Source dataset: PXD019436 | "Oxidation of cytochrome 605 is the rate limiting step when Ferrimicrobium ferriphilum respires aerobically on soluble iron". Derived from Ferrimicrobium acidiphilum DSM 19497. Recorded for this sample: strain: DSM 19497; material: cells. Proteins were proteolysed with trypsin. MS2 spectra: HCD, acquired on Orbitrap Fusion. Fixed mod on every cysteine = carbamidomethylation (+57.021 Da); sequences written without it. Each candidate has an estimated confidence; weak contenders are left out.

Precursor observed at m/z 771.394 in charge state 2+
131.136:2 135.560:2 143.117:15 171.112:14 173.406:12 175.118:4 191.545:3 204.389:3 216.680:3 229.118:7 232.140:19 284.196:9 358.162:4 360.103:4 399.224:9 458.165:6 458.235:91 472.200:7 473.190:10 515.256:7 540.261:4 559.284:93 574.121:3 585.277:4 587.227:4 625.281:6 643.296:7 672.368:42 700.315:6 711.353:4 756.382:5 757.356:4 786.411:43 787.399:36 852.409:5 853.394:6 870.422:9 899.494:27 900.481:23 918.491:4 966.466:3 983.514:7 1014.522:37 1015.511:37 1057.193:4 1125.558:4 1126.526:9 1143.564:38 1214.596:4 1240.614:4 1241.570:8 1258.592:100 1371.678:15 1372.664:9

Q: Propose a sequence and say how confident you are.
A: GLIDQ[Deamidated]DLNITPEGR
P(correct): 0.95

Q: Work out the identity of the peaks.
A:
m/z 175.12: y1
m/z 232.14: y2
m/z 458.24: y4
m/z 559.28: y5
m/z 672.37: y6
m/z 786.41: y7
m/z 899.49: y8
m/z 1014.52: y9
m/z 1143.56: y10
m/z 1258.59: y11
m/z 1371.68: y12
m/z 171.11: b2
m/z 284.20: b3
m/z 399.22: b4
m/z 643.30: b6
m/z 756.38: b7
m/z 870.42: b8
m/z 983.51: b9
m/z 1125.56: y10-H2O
m/z 1241.57: y11-NH3
m/z 625.28: b6-H2O
m/z 852.41: b8-H2O
m/z 853.39: b8-NH3
m/z 143.12: a2
m/z 229.12: internal ID
m/z 358.16: internal IDQ[Deamidated]
m/z 360.10: internal DQ[Deamidated]D
m/z 473.19: internal IDQ[Deamidated]D

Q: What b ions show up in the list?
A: b2, b3, b4, b6, b7, b8 and b9.

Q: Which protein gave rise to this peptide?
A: Uncharacterized protein (FEAC_23570, A0A0D8FRH0), residues 222 to 235.